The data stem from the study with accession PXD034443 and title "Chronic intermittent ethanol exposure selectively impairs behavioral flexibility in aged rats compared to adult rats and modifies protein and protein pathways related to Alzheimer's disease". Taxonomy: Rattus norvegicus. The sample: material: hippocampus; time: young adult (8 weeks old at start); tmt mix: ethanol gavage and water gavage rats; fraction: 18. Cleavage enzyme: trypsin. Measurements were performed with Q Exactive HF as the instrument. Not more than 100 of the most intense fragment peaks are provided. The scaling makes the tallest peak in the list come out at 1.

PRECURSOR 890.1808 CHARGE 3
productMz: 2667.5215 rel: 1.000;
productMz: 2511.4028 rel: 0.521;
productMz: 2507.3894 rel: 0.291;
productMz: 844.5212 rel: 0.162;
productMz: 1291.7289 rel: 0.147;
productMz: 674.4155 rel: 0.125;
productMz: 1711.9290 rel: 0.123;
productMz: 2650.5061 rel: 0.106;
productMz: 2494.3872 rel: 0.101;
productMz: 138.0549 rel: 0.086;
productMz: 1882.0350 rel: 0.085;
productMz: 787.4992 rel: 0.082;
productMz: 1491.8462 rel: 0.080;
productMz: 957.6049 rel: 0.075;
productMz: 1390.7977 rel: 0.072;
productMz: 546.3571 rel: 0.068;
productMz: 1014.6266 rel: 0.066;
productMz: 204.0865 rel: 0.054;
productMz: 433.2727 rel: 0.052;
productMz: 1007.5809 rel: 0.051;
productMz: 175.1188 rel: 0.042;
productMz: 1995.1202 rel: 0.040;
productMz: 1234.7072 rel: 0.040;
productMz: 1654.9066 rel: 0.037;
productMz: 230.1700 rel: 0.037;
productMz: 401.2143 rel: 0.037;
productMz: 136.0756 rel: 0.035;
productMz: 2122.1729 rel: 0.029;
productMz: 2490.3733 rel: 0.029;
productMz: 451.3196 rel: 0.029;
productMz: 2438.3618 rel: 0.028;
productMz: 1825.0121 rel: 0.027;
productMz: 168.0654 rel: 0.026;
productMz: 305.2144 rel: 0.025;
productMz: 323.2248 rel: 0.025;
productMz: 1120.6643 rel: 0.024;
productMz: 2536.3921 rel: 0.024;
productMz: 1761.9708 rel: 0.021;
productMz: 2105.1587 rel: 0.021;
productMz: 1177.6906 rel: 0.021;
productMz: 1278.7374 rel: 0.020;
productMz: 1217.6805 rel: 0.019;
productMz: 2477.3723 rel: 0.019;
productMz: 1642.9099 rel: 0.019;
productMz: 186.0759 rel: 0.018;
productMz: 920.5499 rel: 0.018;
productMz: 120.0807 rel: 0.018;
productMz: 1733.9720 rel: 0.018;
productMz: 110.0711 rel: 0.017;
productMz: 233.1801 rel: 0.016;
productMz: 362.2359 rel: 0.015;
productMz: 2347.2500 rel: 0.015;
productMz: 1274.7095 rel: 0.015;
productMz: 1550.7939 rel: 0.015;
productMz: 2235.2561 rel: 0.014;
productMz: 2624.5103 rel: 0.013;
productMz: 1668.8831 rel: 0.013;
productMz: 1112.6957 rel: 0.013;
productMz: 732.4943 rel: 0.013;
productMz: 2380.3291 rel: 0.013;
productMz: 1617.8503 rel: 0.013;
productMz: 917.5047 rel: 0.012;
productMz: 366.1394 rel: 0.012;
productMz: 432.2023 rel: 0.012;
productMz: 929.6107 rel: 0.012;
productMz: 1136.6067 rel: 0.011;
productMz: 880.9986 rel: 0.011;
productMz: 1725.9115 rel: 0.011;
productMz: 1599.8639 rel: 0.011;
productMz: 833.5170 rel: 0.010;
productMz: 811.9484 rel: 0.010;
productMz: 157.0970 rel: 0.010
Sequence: [TMTpro]-GAIQLGIGYTVGNLSSK[TMTpro]PER, very strong
PTMs: a TMTpro tag on the N-terminus and a TMTpro tag on K17
Precursor error: +0.0 ppm
Matched intensity: 38%
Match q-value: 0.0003
Protein: Phosphatidylinositol 4-phosphate 5-kinase type-1 gamma (Pip5k1c, Q5I6B8)
Residues whose order the peaks leave open: P18-E19
Peak annotations:
ion	m/z
b6	844.5212
y9	1291.7289
b4	674.4155
y13	1711.9290
y15	1882.0350
b5	787.4992
y11	1491.8462
b7	957.6049
y10	1390.7977
b3	546.3571
b8	1014.6266
b2	433.2727
y6	1007.5809
y1	175.1188
y16	1995.1202
y8	1234.7072
y12	1654.9066
y3	401.2143
imm Y	136.0756
y14	1825.0121
cleaved tag	305.2144
y7	1120.6643
y17-H2O	2105.1587
b9	1177.6906
b10	1278.7374
y8-NH3	1217.6805
b19-NH3	2477.3723
y5	920.5499
b1	362.2359
y9-NH3	1274.7095
a7	929.6107
y4	833.5170